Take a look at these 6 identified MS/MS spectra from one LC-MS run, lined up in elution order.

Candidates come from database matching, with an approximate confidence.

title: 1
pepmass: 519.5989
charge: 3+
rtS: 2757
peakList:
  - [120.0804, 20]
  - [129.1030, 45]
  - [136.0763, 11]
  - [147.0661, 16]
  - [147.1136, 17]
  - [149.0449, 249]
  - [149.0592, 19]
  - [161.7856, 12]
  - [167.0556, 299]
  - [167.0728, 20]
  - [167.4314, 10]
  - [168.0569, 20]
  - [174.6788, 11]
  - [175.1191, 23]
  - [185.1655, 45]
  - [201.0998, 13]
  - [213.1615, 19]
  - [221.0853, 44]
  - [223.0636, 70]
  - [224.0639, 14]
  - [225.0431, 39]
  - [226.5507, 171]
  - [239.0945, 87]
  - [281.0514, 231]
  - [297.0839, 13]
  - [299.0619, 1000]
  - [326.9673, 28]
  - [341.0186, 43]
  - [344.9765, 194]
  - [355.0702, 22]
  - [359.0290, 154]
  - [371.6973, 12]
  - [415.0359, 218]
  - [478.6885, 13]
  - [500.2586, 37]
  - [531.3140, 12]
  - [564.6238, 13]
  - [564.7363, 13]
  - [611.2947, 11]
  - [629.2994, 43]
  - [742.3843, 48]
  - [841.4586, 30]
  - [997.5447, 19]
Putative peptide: GGGGPSFGVVIESTHR
Reliability: strong
Mods: none
Theoretical neutral mass: 1555.7743 Da
Backbone bonds with an ion: 6 of 15
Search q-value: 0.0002
Protein: FAD-binding PCMH-type domain-containing protein (FOMPIDRAFT_1045016, S8FX77)
Assignments: 175.1191 y1, 500.2586 y4, 629.2994 y5, 742.3843 y6, 371.6973 y6(2+), 841.4586 y7, 997.5447 y9, 611.2947 y5-H2O, 120.0804 immonium F

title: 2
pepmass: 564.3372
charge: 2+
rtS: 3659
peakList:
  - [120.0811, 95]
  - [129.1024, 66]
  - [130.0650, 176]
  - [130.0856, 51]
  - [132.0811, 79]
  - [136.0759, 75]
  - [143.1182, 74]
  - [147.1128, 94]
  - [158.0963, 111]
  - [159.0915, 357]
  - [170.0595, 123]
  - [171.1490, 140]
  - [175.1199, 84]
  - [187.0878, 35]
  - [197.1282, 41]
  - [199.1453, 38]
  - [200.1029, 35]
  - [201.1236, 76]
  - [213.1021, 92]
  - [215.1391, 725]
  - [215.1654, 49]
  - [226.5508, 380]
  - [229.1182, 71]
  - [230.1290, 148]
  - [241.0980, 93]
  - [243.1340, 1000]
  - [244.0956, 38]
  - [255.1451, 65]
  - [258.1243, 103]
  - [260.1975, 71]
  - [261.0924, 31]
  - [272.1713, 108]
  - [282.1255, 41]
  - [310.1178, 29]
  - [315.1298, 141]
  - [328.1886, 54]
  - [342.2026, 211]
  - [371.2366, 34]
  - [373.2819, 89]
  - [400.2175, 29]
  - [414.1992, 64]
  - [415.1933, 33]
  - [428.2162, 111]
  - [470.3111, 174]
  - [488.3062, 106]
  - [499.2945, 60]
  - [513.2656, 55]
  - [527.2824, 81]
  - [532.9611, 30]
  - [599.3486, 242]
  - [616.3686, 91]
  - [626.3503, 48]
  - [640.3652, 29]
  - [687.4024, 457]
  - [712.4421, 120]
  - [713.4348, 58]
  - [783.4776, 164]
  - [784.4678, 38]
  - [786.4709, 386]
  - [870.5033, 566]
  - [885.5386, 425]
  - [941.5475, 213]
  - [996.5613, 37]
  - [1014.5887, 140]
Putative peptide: IEVVAQDILK
Reliability: very strong
Mods: none
Theoretical neutral mass: 1126.6598 Da
Backbone bonds with an ion: 9 of 9
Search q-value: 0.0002
Assignments: 147.1128 y1, 260.1975 y2, 373.2819 y3, 488.3062 y4, 616.3686 y5, 687.4024 y6, 786.4709 y7, 885.5386 y8, 1014.5887 y9, 243.1340 b2, 342.2026 b3, 640.3652 b6, 129.1024 y1-H2O, 130.0856 y1-NH3, 599.3486 y5-NH3, 996.5613 y9-H2O, 215.1391 a2, 171.1490 internal-VV-CO, 199.1453 internal-VV, 200.1029 internal-AQ, 201.1236 internal-EV-CO, 229.1182 internal-EV, 315.1298 internal-AQD, 328.1886 internal-EVV, 414.1992 internal-VAQD, 428.2162 internal-AQDI

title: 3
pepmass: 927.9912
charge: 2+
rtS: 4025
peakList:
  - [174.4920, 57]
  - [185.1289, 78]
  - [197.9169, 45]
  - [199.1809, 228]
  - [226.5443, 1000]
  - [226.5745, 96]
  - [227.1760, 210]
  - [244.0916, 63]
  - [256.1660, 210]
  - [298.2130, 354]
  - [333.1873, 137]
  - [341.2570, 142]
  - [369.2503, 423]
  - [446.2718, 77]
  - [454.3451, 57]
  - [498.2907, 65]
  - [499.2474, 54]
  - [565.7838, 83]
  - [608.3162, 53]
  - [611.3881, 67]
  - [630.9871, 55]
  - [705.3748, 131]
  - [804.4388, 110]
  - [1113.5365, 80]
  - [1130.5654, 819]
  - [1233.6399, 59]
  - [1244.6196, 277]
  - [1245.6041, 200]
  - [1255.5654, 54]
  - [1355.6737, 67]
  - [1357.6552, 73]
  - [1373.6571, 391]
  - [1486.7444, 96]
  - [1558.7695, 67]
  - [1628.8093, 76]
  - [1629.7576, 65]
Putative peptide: IIAAIENPNDVC(cam)VISAR
Reliability: strong
Mods: carbamidomethylation on C12
Theoretical neutral mass: 1853.9669 Da
Backbone bonds with an ion: 10 of 16
Assignments: 333.1873 y3, 446.2718 y4, 705.3748 y6, 804.4388 y7, 1130.5654 y10, 565.7838 y10(2+), 1244.6196 y11, 1373.6571 y12, 1486.7444 y13, 1628.8093 y15, 227.1760 b2, 298.2130 b3, 369.2503 b4, 611.3881 b6, 1113.5365 y10-NH3, 199.1809 a2, 341.2570 a4, 185.1289 internal-IA, 244.0916 internal-EN, 256.1660 internal-IAA

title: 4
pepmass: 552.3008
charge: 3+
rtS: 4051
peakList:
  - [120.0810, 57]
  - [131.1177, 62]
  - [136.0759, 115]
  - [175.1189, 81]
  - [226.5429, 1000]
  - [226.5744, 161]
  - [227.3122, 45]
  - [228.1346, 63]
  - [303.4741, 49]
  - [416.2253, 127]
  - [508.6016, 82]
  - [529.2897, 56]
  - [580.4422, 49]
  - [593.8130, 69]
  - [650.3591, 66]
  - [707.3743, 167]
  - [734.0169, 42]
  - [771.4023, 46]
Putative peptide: IQNLEALLQDADRR
Reliability: strong
Mods: none
Theoretical neutral mass: 1653.8798 Da
Backbone bonds with an ion: 6 of 13
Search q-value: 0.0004
Assignments: 175.1189 y1, 529.2897 y9(2+), 593.8130 y10(2+), 650.3591 y11(2+), 707.3743 y12(2+), 771.4023 y13(2+)

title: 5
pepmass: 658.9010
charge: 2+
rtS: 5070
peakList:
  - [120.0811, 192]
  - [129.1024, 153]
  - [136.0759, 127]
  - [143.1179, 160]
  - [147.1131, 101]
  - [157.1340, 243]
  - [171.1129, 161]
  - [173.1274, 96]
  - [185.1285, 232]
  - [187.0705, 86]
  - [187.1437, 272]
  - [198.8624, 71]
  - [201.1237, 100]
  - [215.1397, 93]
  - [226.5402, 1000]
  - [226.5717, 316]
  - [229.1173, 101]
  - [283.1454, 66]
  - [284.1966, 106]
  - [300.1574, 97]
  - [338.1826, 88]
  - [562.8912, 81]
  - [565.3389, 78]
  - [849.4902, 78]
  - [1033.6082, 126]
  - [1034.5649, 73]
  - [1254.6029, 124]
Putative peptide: ALVALGNLLYAAK
Reliability: strong
Mods: none
Theoretical neutral mass: 1315.7864 Da
Backbone bonds with an ion: 5 of 12
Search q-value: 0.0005
Protein: Phospholipase A-2-activating protein (FOMPIDRAFT_1038034, S8E0D1)
Assignments: 147.1131 y1, 565.3389 y5, 849.4902 y8, 1033.6082 y10, 185.1285 b2, 284.1966 b3, 129.1024 y1-H2O, 201.1237 y2-NH3, 157.1340 a2, 136.0759 immonium Y

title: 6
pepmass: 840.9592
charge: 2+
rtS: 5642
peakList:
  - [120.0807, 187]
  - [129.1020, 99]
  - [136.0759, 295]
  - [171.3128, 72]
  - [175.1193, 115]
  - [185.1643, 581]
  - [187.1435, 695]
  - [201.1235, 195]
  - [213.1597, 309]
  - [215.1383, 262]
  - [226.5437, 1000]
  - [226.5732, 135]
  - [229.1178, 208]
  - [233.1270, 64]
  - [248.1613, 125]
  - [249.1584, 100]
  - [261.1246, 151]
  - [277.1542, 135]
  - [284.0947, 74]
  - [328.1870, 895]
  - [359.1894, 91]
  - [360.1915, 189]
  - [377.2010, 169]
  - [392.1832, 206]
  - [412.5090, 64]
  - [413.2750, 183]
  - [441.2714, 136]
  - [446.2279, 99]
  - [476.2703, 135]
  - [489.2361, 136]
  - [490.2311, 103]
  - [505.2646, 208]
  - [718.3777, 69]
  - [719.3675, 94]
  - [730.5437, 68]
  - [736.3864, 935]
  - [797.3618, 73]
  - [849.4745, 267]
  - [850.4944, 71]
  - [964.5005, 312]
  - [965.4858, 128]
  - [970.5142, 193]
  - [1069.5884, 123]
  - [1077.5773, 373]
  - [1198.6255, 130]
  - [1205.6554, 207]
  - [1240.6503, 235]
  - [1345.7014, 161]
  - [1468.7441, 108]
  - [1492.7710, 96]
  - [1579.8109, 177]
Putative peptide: LVDLYLDIPYVETK
Reliability: very strong
Mods: none
Theoretical neutral mass: 1679.9022 Da
Backbone bonds with an ion: 10 of 13
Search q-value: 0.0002
Assignments: 248.1613 y2, 377.2010 y3, 476.2703 y4, 736.3864 y6, 849.4745 y7, 964.5005 y8, 1077.5773 y9, 1240.6503 y10, 1468.7441 y12, 213.1597 b2, 328.1870 b3, 441.2714 b4, 1205.6554 b10, 129.1020 y1-H2O, 359.1894 y3-H2O, 718.3777 y6-H2O, 719.3675 y6-NH3, 185.1643 a2, 413.2750 a4, 201.1235 internal-DL-CO, 229.1178 internal-DL, 233.1270 internal-PY-CO, 249.1584 internal-LY-CO, 261.1246 internal-PY, 277.1542 internal-LY, 360.1915 internal-PYV, 392.1832 internal-DLY, 489.2361 internal-DIPY, 505.2646 internal-DLYL, 136.0759 immonium Y
Probable second peptide in the scan: TLEDANVTVSFFEVQAQHAFIR (3+, m/z 841.43): 175.1193 y1, 215.1383 b2, 1069.5884 y9, 1345.7014 y11, 1492.7710 y12, 1579.8109 y13

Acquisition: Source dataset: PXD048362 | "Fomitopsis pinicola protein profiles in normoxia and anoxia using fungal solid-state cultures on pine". Species of origin: Fomitopsis pinicola. The protease used was trypsin. Run on Orbitrap Exploris 480.